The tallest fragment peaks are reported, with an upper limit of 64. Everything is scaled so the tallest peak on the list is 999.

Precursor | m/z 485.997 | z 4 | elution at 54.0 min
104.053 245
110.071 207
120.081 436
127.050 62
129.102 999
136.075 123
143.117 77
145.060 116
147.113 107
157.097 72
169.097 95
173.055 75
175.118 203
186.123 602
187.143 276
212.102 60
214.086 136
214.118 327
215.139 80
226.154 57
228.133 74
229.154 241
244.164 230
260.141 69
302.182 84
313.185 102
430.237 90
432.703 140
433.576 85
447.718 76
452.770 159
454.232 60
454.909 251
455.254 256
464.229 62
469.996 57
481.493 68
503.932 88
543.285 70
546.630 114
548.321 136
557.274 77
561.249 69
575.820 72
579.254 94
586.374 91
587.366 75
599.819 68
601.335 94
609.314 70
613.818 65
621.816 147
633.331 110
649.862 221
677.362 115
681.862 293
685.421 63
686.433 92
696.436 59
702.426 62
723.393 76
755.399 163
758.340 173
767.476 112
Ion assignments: 104.05 imm M | 110.07 imm H | 120.08 imm F | 129.10 y1-H2O+ | 145.06 a2+ | 147.11 y1+ | 173.06 b2+ | 226.15 y2-H2O+ | 228.13 y4++ | 244.16 y2+ | 302.18 y8+++ | 452.77 y8++ | 454.91 y12+++ | 455.25 y4+ | 464.23 internal GMKF | 470.00 precursor-CH4SO++++ | 481.49 precursor-H2O++++ | 503.93 y13+++ | 546.63 y14+++ | 561.25 b5-H2O+ | 575.82 y10++ | 579.25 b5+ | 601.34 y11-CH4SO++ | 609.31 y16+++ | 633.33 y11++ | 649.86 y12-CH4SO++ | 681.86 y12++ | 696.44 y6+ | 723.39 y13-CH4SO++ | 755.40 y13++ | 767.48 y7+
Assignment: DGMKFPDM(+15.99)VHALKPNPK
Est. probability: 99%
Molecular formula: C86H137N23O24S2
Intensity explained: 55%
Backbone bonds with an ion: 13 of 16
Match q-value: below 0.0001

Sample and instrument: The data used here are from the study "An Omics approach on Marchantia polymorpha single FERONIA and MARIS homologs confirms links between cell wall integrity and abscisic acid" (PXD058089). The sample is from Marchantia polymorpha. The sample: run type: fraction series; material: thallus with rhizoids; pooled conditions: Tak-1, Tak-2, Mpfer-1, Mpmri-1; extract: strong cation exchange fractionation; fraction: SCX fraction 8. Enzyme: trypsin. MS instrument: Q Exactive Plus | fragmentation: HCD.